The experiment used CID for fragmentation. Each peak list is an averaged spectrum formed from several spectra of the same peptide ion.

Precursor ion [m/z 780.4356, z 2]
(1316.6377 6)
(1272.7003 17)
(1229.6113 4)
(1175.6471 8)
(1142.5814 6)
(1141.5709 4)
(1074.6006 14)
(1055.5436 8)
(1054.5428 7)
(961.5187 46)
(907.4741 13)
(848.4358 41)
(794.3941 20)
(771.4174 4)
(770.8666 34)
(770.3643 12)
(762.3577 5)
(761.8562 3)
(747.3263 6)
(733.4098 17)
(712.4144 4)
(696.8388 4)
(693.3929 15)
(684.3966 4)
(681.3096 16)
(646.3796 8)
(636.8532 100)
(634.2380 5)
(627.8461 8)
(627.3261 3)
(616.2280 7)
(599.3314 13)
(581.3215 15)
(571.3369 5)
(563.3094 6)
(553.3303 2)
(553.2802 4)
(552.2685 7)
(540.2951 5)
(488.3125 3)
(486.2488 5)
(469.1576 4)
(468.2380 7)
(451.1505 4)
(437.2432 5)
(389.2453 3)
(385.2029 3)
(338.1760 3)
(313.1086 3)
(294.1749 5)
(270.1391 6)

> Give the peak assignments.
| m/z | ion |
|---|---|
| 270.1391 | b3-H2O |
| 385.2029 | b4 |
| 389.2453 | y3 |
| 468.2380 | b5-H2O |
| 486.2488 | b5 |
| 488.3125 | y4 |
| 540.2951 | int. PTIID |
| 571.3369 | a6 |
| 581.3215 | b6-H2O |
| 599.3314 | b6 |
| 627.3261 | int. PTIIDS |
| 627.8461 | y12-H2O²⁺ |
| 636.8532 | y12²⁺ |
| 646.3796 | y6 |
| 693.3929 | y13²⁺ |
| 712.4144 | b7 |
| 733.4098 | y7 |
| 771.4174 | precursor-H2O²⁺ |
| 848.4358 | y8 |
| 961.5187 | y9 |
| 1074.6006 | y10 |
| 1175.6471 | y11 |
| 1272.7003 | y12 |

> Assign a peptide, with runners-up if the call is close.
SSLPTIIDSGTVITR, secure

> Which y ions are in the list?
y3, y4, y6, y7, y8, y9, y10, y11, y12 and y13.